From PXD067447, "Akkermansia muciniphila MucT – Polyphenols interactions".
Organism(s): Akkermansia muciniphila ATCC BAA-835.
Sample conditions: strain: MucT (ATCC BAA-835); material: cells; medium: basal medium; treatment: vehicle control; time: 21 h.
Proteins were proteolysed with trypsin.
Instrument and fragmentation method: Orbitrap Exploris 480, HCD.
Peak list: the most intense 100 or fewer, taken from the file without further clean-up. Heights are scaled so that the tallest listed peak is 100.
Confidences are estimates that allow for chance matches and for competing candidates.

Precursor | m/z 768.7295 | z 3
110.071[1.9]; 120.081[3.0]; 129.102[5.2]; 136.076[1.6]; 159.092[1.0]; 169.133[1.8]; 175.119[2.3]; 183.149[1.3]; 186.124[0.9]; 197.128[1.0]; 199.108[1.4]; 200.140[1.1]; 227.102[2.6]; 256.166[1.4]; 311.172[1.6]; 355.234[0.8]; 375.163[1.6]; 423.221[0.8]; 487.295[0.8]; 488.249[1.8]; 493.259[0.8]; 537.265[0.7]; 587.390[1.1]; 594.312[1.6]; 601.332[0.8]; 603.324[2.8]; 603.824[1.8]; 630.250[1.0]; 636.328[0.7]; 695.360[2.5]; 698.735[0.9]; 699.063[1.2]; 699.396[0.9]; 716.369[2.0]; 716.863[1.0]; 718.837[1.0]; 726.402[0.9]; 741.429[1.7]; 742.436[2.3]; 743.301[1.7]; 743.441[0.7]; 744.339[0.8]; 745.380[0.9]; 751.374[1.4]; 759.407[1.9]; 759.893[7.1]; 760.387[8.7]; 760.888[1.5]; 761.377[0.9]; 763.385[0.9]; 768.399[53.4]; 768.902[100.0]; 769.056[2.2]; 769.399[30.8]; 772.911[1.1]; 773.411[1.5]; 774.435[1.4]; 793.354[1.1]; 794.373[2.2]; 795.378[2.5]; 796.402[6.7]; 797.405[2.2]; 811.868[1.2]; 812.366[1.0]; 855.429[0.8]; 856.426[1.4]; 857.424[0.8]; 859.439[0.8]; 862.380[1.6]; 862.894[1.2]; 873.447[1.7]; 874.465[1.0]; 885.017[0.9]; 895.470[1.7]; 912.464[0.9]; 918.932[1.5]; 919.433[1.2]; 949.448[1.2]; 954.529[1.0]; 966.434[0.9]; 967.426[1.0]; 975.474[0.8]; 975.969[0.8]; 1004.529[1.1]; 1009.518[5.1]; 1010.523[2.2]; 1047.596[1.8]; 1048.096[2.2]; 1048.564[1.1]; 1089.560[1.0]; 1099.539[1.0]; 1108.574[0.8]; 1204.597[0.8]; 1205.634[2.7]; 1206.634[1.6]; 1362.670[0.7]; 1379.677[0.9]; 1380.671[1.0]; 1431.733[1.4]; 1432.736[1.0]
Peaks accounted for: y1 = 175.119, y7 = 759.407, y9 = 949.448, y14(2+) = 718.837, y16(2+) = 811.868, y17(2+) = 862.380, y18(2+) = 918.932, y19(2+) = 975.474, b3 = 256.166, b4 = 355.234, a2 = 129.102, immonium F = 120.081, y16(2+) 13C = 812.366, y18(2+) 13C = 919.433, y19(2+) 13C = 975.969
Peptide call: VGVVILTGEGPDAFCSGGDQKVR
Probability correct: 99%
Mods: none
Theoretical neutral mass: 2303.1580 Da
Bonds covered: 9 of 22
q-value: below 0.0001
Species: Akkermansia muciniphila
Measured neutral mass: 2303.167 Da
Stretches of unproven order: V1-V3, G8-E9, G10-F14, C15-S16, G17-V22